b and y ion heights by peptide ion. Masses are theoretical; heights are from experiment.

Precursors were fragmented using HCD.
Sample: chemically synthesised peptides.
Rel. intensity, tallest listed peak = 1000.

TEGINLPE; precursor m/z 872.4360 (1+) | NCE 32
BEGIN PEAKS
	231.098 (270) b2
	245.113 (1000) y2
	288.119 (670) b3
	358.197 (130) y3
	401.203 (190) b4
	515.246 (350) b5
	628.330 (440) b6
END PEAKS

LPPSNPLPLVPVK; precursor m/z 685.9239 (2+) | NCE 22
BEGIN PEAKS
	147.113 (20) y1
	211.144 (260) b2
	308.197 (10) b3
	343.234 (170) y3
	395.229 (20) b4
	442.302 (10) y4
	509.272 (130) b5
	580.856 (270) y11(2+)
	629.382 (1000) y12(2+)
	652.439 (60) y6
	719.409 (30) b7
	862.576 (180) y8
	976.619 (30) y9
	1028.614 (100) b10
	1063.651 (20) y10
	1160.704 (410) y11
	1224.735 (10) b12
END PEAKS

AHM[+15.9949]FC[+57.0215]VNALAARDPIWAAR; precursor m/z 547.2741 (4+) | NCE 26
BEGIN PEAKS
	175.119 (20) y1
	209.103 (30) b2
	252.140 (20) y4(2+)
	317.193 (40) y3
	332.123 (50) b5(2+)
	381.657 (40) b6(2+)
	413.903 (10) y11(3+)
	438.678 (110) b7(2+)
	474.197 (190) b8(2+)
	492.772 (20) y8(2+)
	503.207 (30) b4
	503.272 (200) y4
	528.291 (180) y9(2+)
	563.809 (1000) y10(2+)
	620.352 (460) y11(2+)
	655.870 (320) y12(2+)
	663.238 (150) b5
	712.891 (310) y13(2+)
	737.340 (40) b13(2+)
	762.306 (80) b6
	762.426 (30) y14(2+)
	785.866 (50) b14(2+)
	842.408 (30) b15(2+)
	876.349 (40) b7
	947.386 (110) b8
END PEAKS

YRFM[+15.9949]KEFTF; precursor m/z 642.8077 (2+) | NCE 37
BEGIN PEAKS
	166.086 (690) y1
	267.134 (1000) y2
	320.172 (440) b2
	414.202 (50) y3
	436.210 (330) b6(2+)
	467.240 (140) b3
	509.744 (120) b7(2+)
	560.268 (60) b8(2+)
	614.276 (560) b4
	671.340 (70) y5
	742.370 (350) b5
	871.413 (570) b6
	1018.482 (120) b7
END PEAKS

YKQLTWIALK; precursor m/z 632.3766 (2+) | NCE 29
BEGIN PEAKS
	147.113 (160) y1
	260.197 (110) y2
	292.166 (490) b2
	331.234 (160) y3
	420.224 (260) b3
	444.318 (70) y4
	486.797 (10) y8(2+)
	533.308 (70) b4
	550.845 (410) y9(2+)
	630.397 (100) y5
	634.356 (30) b5
	731.445 (330) y6
	820.435 (30) b6
	844.529 (470) y7
	933.519 (40) b7
	972.588 (1000) y8
	1004.556 (80) b8
	1100.683 (20) y9
	1117.641 (40) b9
END PEAKS

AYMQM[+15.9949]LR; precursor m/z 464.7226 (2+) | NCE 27
BEGIN PEAKS
	175.119 (60) y1
	235.108 (380) b2
	282.152 (10) y4(2+)
	288.203 (60) y2
	347.672 (270) y5(2+)
	366.148 (20) b3
	429.204 (130) y6(2+)
	435.238 (130) y3
	563.297 (510) y4
	694.337 (1000) y5
	857.401 (40) y6
END PEAKS

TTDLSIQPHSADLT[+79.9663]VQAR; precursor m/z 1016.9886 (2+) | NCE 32
BEGIN PEAKS
	175.119 (180) y1
	246.156 (160) y2
	318.130 (740) b3
	374.215 (850) y3
	431.214 (380) b4
	473.283 (610) y4
	518.246 (530) b5
	631.330 (260) b6
	637.798 (310) y11(2+)
	759.388 (330) b7
	767.381 (220) y6
	858.427 (260) y15(2+)
	1040.477 (310) y9
	1266.596 (250) b12
	1274.589 (1000) y11
END PEAKS

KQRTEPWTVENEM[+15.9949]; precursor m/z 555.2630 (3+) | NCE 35
BEGIN PEAKS
	166.053 (1000) y1
	295.096 (50) y2
	322.180 (40) b5(2+)
	370.706 (60) b6(2+)
	409.139 (10) y3
	413.262 (10) b3
	463.746 (130) b7(2+)
	514.270 (310) b8(2+)
	563.804 (190) b9(2+)
	628.325 (140) b10(2+)
	643.352 (150) b5
	685.347 (90) b11(2+)
	740.405 (20) b6
	749.868 (40) b12(2+)
	926.484 (50) b7
	1027.532 (30) b8
	1126.600 (20) b9
END PEAKS

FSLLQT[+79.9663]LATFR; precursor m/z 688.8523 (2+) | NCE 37
BEGIN PEAKS
	175.119 (710) y1
	235.108 (740) b2
	322.187 (280) y2
	348.192 (350) b3
	423.235 (720) y3
	494.272 (1000) y4
	607.356 (880) y5
	1029.513 (250) y8
END PEAKS

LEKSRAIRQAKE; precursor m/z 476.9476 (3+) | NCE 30
BEGIN PEAKS
	148.060 (276) y1
	243.134 (138) b2
	529.807 (138) y9(2+)
	577.344 (69) b10(2+)
	593.854 (1000) y10(2+)
	641.391 (655) b11(2+)
	658.376 (862) y11(2+)
END PEAKS

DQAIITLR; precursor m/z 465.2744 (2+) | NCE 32
BEGIN PEAKS
	175.119 (140) y1
	244.093 (670) b2
	288.203 (50) y2
	315.130 (350) b3
	389.251 (260) y3
	428.214 (10) b4
	502.335 (780) y4
	615.419 (570) y5
	686.456 (1000) y6
END PEAKS